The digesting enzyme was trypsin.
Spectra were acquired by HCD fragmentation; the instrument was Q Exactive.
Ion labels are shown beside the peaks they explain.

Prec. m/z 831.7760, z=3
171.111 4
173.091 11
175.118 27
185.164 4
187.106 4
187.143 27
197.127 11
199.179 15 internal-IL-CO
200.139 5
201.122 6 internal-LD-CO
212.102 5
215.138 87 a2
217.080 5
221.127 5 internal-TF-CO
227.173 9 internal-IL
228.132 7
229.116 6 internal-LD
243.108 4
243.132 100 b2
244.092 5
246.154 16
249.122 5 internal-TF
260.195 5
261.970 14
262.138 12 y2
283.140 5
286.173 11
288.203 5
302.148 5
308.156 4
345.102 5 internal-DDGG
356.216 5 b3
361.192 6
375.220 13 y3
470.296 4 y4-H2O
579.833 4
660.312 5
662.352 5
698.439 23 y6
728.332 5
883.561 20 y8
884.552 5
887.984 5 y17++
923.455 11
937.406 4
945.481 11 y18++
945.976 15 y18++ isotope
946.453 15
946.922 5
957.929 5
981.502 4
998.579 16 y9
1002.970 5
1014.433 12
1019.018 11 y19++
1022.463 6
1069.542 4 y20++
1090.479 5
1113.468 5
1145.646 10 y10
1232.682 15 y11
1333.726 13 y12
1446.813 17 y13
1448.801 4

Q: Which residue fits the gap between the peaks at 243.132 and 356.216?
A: The gap equals 113.084 and corresponds to leucine or isoleucine (L/I), which has a residue mass of 113.084.

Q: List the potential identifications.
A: LELTFDDGGVLTSFN[+0.9840]GKPILLDK
Confidence: almost certain